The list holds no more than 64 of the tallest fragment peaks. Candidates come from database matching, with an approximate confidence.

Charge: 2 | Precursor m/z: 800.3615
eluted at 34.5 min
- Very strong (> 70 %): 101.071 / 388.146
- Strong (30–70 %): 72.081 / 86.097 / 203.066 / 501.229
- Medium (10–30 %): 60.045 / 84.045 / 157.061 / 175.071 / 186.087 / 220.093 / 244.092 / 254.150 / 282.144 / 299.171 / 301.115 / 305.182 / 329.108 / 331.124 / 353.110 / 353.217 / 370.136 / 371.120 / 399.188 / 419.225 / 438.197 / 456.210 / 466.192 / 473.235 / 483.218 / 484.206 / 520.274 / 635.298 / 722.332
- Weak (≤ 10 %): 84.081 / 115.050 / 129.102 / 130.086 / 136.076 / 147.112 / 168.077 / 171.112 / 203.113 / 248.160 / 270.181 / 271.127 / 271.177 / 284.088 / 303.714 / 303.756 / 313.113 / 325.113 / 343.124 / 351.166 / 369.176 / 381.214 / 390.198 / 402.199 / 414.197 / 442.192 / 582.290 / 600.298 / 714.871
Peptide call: SDQGLVDYSDTNGTK
Conf.: high
Error: +1.5 ppm | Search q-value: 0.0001 | From protein: Arabinogalactan endo-beta-1,4-galactanase (R53137_KAKDMLNK_00482, A0ABN9YN89) | Protein's organism: Fructobacillus tropaeoli | Observed mass: 1598.708 Da | Stretches of unproven order: S1-D2, D7-Y8
What each peak is: [(147.112, "y1"), (248.160, "y2"), (305.182, "y3"), (419.225, "y4"), (520.274, "y5"), (635.298, "y6"), (722.332, "y7"), (203.066, "b2"), (331.124, "b3"), (388.146, "b4"), (501.229, "b5"), (600.298, "b6"), (129.102, "y1-H2O"), (130.086, "y1-NH3"), (402.199, "y4-NH3"), (313.113, "b3-H2O"), (370.136, "b4-H2O"), (371.120, "b4-NH3"), (483.218, "b5-H2O"), (484.206, "b5-NH3"), (582.290, "b6-H2O"), (60.045, "a1"), (175.071, "a2"), (473.235, "a5"), (171.112, "internal GL"), (186.087, "internal QG"), (244.092, "internal DQ"), (270.181, "internal GLV"), (299.171, "internal QGL"), (301.115, "internal DQG"), (414.197, "internal DQGL"), (72.081, "V immonium"), (84.045, "Q-NH3 immonium"), (84.081, "K-NH3 immonium"), (86.097, "L/I immonium"), (101.071, "Q immonium"), (136.076, "Y immonium")]

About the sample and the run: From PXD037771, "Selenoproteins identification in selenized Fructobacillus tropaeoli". The sample was obtained from Fructobacillus tropaeoli. Sample conditions: strain: CRL 2034; material: cell-free extract; medium: MRSf; time: 24 h growth; extract: size-exclusion chromatography selenium peak fraction, trypsin digest. Digestion enzyme: trypsin. The fragmentation method was HCD, and the measurements were made on Q Exactive HF.